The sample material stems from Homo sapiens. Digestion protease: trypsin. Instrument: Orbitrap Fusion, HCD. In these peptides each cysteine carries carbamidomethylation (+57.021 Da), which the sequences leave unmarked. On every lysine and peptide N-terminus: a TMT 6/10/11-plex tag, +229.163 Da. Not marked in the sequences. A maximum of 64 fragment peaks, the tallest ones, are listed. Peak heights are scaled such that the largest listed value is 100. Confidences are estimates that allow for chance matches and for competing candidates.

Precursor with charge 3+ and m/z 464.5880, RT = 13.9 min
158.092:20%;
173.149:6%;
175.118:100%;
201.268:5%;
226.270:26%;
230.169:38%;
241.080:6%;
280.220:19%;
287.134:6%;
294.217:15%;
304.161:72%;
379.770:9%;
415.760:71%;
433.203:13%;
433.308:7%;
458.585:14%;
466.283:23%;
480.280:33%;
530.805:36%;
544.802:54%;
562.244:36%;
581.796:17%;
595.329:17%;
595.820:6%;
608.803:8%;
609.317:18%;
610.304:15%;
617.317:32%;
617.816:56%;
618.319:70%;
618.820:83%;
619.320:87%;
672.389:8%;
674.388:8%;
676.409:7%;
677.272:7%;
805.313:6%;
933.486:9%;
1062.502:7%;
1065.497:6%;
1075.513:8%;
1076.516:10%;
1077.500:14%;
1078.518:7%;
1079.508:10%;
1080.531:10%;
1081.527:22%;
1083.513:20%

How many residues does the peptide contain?
7 residues long.

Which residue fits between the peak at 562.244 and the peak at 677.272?
Spacing 115.028 -> aspartate (D), residue mass 115.027.

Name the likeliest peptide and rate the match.
KQDEEER
Confidence: firm

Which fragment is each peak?
y1 = 175.118 | y2 = 304.161 | y3 = 433.203 | y4 = 562.244 | y5 = 677.272 | b1++ = 294.217 | b3++ = 415.760 | b4++ = 480.280 | b5++ = 544.802 | b6++ = 609.317 | y1-NH3 = 158.092 | y2-NH3 = 287.134 | p-H2O+++ = 458.585 | cleaved tag = 230.169